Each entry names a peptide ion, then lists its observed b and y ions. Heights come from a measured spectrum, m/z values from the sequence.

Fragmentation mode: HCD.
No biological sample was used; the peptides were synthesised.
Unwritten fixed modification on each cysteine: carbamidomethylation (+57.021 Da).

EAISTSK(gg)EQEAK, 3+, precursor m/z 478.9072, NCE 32
(147.1128,37) "y1"
(201.0870,27) "b2"
(218.1499,74) "y2"
(347.1925,20) "y3"
(401.2031,5) "b4"
(423.7194,20) "y6 2+"
(467.2354,54) "y7 2+"
(475.2511,44) "y4"
(480.7353,4) "b8 2+"
(517.7593,38) "y8 2+"
(561.2753,56) "y9 2+"
(604.2937,100) "y5"
(617.8173,8) "y10 2+"
(846.4316,27) "y6"
(933.4636,74) "y7"
(1034.5112,17) "y8"
(1121.5433,19) "y9"

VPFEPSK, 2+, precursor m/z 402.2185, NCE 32
(147.1128,12) "y1"
(197.1284,5) "b2"
(234.1448,12) "y2"
(331.1976,91) "y3"
(352.6843,100) "y6 2+"
(460.2402,14) "y4"
(473.2395,2) "b4"
(607.3086,47) "y5"
(704.3614,32) "y6"

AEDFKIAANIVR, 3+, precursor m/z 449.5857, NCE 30
(175.1190,15) "y1"
(201.0870,42) "b2"
(274.1874,24) "y2"
(316.1139,11) "b3"
(387.2714,17) "y3"
(442.7874,28) "y8 2+"
(463.1823,3) "b4"
(501.3144,33) "y4"
(516.3217,18) "y9 2+"
(572.3515,37) "y5"
(573.8351,27) "y10 2+"
(591.2773,3) "b5"
(638.3564,16) "y11 2+"
(643.3886,100) "y6"
(704.3614,6) "b6"
(756.4727,76) "y7"
(775.3985,4) "b7"
(846.4356,4) "b8"
(884.5676,11) "y8"
(960.4785,3) "b9"

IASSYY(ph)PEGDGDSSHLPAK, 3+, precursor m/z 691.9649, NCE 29
(147.1128,20) "y1"
(185.1284,69) "b2"
(272.1605,4) "b3"
(315.2027,78) "y3"
(370.2085,5) "y7 2+"
(428.2867,7) "y4"
(456.2327,15) "y9 2+"
(542.2569,14) "y11 2+"
(565.3456,4) "y5"
(606.7782,4) "y12 2+"
(655.3046,100) "y13 2+"
(739.4097,14) "y7"
(765.2855,11) "b6"
(776.8194,47) "y14 2+"
(858.3511,21) "y15 2+"
(901.8671,19) "y16 2+"
(911.4581,15) "y9"
(945.3831,52) "y17 2+"
(980.9017,16) "y18 2+"
(1083.5065,26) "y11"
(1309.6019,71) "y13"

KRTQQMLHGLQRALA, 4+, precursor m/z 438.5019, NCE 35
(143.1053,2) "b2 2+"
(193.6292,12) "b3 2+"
(203.1390,12) "y2"
(257.6584,18) "b4 2+"
(285.2033,3) "b2"
(321.6877,4) "b5 2+"
(341.8554,24) "b8 3+"
(360.8625,12) "b9 3+"
(387.2080,19) "b6 2+"
(398.5573,3) "b10 3+"
(433.2538,82) "y8 2+"
(443.7500,21) "b7 2+"
(489.7958,18) "y9 2+"
(493.2771,15) "b12 3+"
(512.2795,17) "b8 2+"
(514.3096,10) "b4"
(516.9562,8) "b13 3+"
(540.7902,19) "b9 2+"
(541.6351,32) "y14 3+"
(554.6509,3) "b14 3+"
(555.3160,18) "y10 2+"
(558.3358,88) "y5"
(597.3322,5) "b10 2+"
(619.3453,8) "y11 2+"
(642.3682,3) "b5"
(661.3615,4) "b11 2+"
(671.4199,27) "y6"
(728.4413,100) "y7"
(773.4087,7) "b6"
(865.5002,15) "y8"
(886.4927,5) "b7"
(978.5844,2) "y9"

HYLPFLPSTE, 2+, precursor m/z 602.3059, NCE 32
(148.0604,25) "y1"
(249.1081,50) "y2"
(301.1295,45) "b2"
(336.1401,11) "y3"
(386.2130,2) "b6 2+"
(414.2136,58) "b3"
(433.1929,88) "y4"
(434.7394,1) "b7 2+"
(511.2664,5) "b4"
(546.2770,5) "y5"
(658.3348,76) "b5"
(771.4188,100) "b6"
(955.5036,4) "b8"
(1056.5513,2) "b9"